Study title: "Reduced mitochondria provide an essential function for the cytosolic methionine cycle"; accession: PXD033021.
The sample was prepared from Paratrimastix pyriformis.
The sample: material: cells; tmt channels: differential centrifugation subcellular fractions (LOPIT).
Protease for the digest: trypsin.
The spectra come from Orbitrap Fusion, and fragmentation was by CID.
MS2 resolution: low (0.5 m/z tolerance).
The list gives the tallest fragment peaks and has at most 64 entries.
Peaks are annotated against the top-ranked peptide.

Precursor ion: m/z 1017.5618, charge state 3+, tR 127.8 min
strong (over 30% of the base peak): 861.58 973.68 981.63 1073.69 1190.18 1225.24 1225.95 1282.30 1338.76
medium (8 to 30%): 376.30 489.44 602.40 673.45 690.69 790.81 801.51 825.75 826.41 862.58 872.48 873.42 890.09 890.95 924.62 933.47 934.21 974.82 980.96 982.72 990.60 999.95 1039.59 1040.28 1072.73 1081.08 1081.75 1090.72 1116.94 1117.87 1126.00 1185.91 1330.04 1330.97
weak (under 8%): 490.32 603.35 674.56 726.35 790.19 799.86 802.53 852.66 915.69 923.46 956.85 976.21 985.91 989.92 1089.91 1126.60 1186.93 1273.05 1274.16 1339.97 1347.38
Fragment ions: {"376.30": "y1 +K[TMT6plex]", "489.44": "y2 +I", "602.40": "y3 +I", "801.51": "y5 +QA", "872.48": "y6 +A", "973.68": "y7 +T", "1072.73": "y8 +V", "1185.91": "y9 +I", "1330.04": "y11 +GS", "690.69": "b9++", "790.81": "b11++ +AE", "826.41": "b12++ +A", "861.58": "b13++ +A", "890.09": "b14++ +G", "933.47": "b15++ +S", "989.92": "b16++ +I", "1039.59": "b17++ +V", "1126.00": "b19++ +TA", "1225.24": "b21++ +QA", "852.66": "b13-H2O++", "924.62": "b15-H2O++", "1081.08": "b18-H2O++", "673.45": "y4 or b3", "490.32": "y2 isotope", "603.35": "y3 isotope", "802.53": "y5 isotope", "873.42": "y6 isotope", "974.82": "y7 isotope", "1186.93": "y9 isotope", "1330.97": "y11 isotope"}
Top candidate: [TMT6plex]-EQWLQHAQEAEAAGSIVTAQAIIK[TMT6plex] 99%
Modifications: a TMT 6/10/11-plex tag on the N-terminus and a TMT 6/10/11-plex tag on K24
Formula: C130[13C]8H222N34[15N]2O41
Mass error: +1.1 ppm
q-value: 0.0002
Source protein: Pre-mRNA-processing factor 6 (PAPYR_10087, A0ABQ8U9I2)
Species: Paratrimastix pyriformis
Residues the ladder does not order: E1-E9, A10-E11, Q20-A21